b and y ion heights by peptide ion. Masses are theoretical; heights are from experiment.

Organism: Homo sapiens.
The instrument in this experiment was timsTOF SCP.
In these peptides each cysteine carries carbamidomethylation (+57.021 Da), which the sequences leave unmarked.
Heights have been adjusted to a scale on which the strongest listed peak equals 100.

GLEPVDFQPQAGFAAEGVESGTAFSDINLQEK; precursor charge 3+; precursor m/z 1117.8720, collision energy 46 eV
276.155	59.20 [y2]
300.155	77.60 [b3]
496.277	31.58 [b5]
859.452	63.16 [y7]
886.430	100.00 [b8]
946.484	82.89 [y8]
1386.669	31.58 [b13]

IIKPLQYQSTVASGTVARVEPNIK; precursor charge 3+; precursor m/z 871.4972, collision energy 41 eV
355.270	84.23 [b3]
428.256	95.61 [y7++]
452.323	100.00 [b4]
471.293	82.47 [y4]
565.407	41.24 [b5]
600.335	45.61 [y5]
635.859	98.24 [y12++]
671.378	69.29 [y13++]
671.890	71.92 [b12++]
699.404	68.41 [y6]
720.912	50.88 [y14++]
878.981	56.15 [y17++]
879.493	63.13 [b17++]
926.542	36.84 [y8]
1071.599	8.77 [b20++]
1129.611	75.44 [y21++]

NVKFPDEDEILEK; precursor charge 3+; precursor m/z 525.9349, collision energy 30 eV
251.665	53.81 [y4++]
389.239	58.64 [y3]
489.282	49.66 [b4]
502.324	84.13 [y4]
544.261	50.34 [y9++]
617.796	51.71 [y10++]
631.366	100.00 [y5]
746.393	68.95 [y6]
990.463	39.99 [y8]
1074.474	51.03 [b9]
1087.515	36.55 [y9]
1461.747	6.21 [y12]

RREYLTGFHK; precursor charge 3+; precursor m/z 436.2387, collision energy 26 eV
359.703	56.59 [b5++]
410.227	65.38 [b6++]
438.738	100.00 [b7++]
488.262	31.71 [y4]
512.272	62.45 [b8++]
580.802	55.13 [b9++]
589.309	36.60 [y5]
865.457	29.27 [y7]
1023.537	24.39 [b8]

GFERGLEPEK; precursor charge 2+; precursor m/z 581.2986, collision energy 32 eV
373.208	92.72 [y3]
502.251	47.92 [y4]
615.335	81.25 [y5]
660.346	100.00 [b6]
789.389	76.03 [b7]

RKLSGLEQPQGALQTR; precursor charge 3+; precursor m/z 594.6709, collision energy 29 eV
276.167	57.76 [y2]
387.217	35.57 [y7++]
392.737	61.08 [b7++]
398.287	37.65 [b3]
404.225	18.41 [y3]
435.743	96.24 [y8++]
456.767	100.00 [b8++]
485.319	54.83 [b4]
505.293	46.44 [b9++]
517.309	25.95 [y4]
542.341	21.75 [b5]
569.322	56.05 [b10++]
588.346	35.99 [y5]
645.368	54.39 [y6]
655.425	33.47 [b6]
689.894	41.02 [b13++]
753.923	34.72 [b14++]
773.426	42.26 [y7]
784.468	42.26 [b7]
870.479	76.56 [y8]
912.526	33.47 [b8]
998.538	26.37 [y9]

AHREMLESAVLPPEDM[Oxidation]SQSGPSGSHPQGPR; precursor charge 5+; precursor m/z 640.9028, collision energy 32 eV
329.193	44.75 [y3]
369.689	69.63 [b6++]
434.211	71.29 [b7++]
477.727	39.23 [b8++]
510.254	60.79 [y10++]
513.245	58.01 [b9++]
538.765	96.14 [y11++]
554.305	32.59 [y5]
562.779	80.13 [b10++]
582.281	4.97 [y12++]
619.322	62.99 [b11++]
625.287	24.87 [b5]
646.311	46.41 [y13++]
667.848	65.19 [b12++]
689.827	100.00 [y14++]
691.363	34.25 [y6]
738.372	37.57 [b6]
763.344	63.53 [y15++]
778.395	30.93 [y7]
820.858	64.65 [y16++]
835.417	33.15 [y8]
867.414	53.61 [b7]
922.449	35.35 [y9]
933.905	57.47 [y18++]
1025.483	43.65 [b9]
1124.552	29.83 [b10]
1163.555	39.23 [y12]
1255.568	37.01 [b24++]
1675.811	4.97 [b15]

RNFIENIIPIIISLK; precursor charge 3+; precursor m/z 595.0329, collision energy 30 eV
347.229	100.00 [y3]
392.271	93.95 [y7++]
444.240	65.09 [b7++]
531.304	21.47 [b4]
573.397	6.04 [y5]
660.346	27.51 [b5]
774.389	38.26 [b6]
783.534	39.60 [y7]
887.473	30.88 [b7]
1000.557	39.60 [b8]

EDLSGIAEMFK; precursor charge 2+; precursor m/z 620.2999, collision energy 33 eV
425.222	100.00 [y3]
625.301	97.95 [y5]
738.385	58.74 [y6]
795.407	56.69 [y7]
882.439	9.28 [y8]
995.523	52.59 [y9]

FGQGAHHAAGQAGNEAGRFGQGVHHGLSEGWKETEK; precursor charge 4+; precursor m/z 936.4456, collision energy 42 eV
377.203	51.61 [y3]
390.177	61.13 [b4]
598.273	58.59 [b6]
735.332	36.30 [b7]
877.406	42.04 [b9]
1103.518	100.00 [b23++]
1263.622	24.84 [y11]

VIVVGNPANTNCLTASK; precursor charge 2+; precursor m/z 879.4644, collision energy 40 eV
305.182	49.22 [y3]
312.228	100.00 [b3]
406.230	44.51 [y4]
411.297	52.34 [b4]
468.318	93.70 [b5]
582.361	42.41 [b6]
679.344	36.65 [y6]
750.451	56.54 [b8]
894.435	31.42 [y8]
965.541	5.76 [b10]
1176.568	46.61 [y11]

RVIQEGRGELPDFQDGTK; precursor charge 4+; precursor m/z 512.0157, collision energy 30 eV
305.182	53.17 [y3]
348.172	43.46 [y6++]
369.261	23.60 [b3]
420.209	32.20 [y4]
420.246	41.94 [b7++]
454.211	51.32 [y8++]
497.319	32.20 [b4]
513.278	100.00 [b9++]
548.267	29.96 [y5]
569.820	85.40 [b10++]
675.860	77.15 [b12++]
695.336	41.19 [y6]
810.363	21.73 [y7]
813.423	31.84 [b14++]
907.416	20.59 [y8]
1025.549	37.08 [b9]

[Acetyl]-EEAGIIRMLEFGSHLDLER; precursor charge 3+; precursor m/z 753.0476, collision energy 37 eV
372.140	47.49 [b3]
429.162	100.00 [b4]
528.281	4.76 [b9++]
532.273	2.92 [y4]
542.246	33.72 [b5]
655.330	3.53 [b6]
658.336	2.54 [y11++]
738.364	2.73 [b13++]
858.448	9.42 [y14++]
869.448	0.94 [y7]
914.991	10.64 [y15++]
926.469	3.06 [y8]
942.471	2.07 [b8]
943.501	4.47 [y16++]
1073.537	4.95 [y9]